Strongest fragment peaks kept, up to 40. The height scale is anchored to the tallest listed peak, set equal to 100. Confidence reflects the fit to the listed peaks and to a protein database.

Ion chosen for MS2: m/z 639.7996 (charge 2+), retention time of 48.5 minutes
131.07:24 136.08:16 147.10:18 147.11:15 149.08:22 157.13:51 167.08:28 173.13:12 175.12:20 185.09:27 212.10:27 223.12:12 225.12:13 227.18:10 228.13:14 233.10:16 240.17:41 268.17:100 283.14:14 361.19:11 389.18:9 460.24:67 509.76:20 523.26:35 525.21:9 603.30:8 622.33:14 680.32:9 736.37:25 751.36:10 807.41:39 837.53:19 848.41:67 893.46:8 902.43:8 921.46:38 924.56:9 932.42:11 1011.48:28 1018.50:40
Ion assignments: y1 at 175.12, a2 at 233.10, int. PNA at 283.14, y9++ at 509.76, y4 at 523.26, b5-H2O at 525.21, y5 at 622.33, y6 at 736.37, y7 at 807.41, y8 at 921.46, y9 at 1018.50
Rank 1: EMPNANVSNFR [0.99]
Mods: none
Molecular formula: C53H83N17O18S
Calculated mass: 1277.5823 Da
Mass error: +1.9 ppm
Matched intensity: 28%
Bonds covered: 7 of 10
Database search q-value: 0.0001
Protein match: Zinc finger protein 462 (Znf462, B1AWL2)
Organism: Mus musculus
Residues whose order the peaks leave open: E1-M2, S8-F10

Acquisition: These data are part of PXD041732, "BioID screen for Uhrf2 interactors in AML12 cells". Origin (species): Mus musculus. Recorded for this sample: strain: AML12; material: hepatocyte cell line cells; genotype: doxycycline-inducible Uhrf2-BioID; treatment: doxycycline + MG-132; dose: doxycycline 10 ug/ml, MG-132 5 uM; medium: DMEM, 10% FBS, 1% penicillin/streptomycin, 50 uM biotin; extract: streptavidin pull-down of biotinylated proteins. The protein sample was treated with trypsin for digestion. Measurements were performed with Q Exactive HF as the instrument.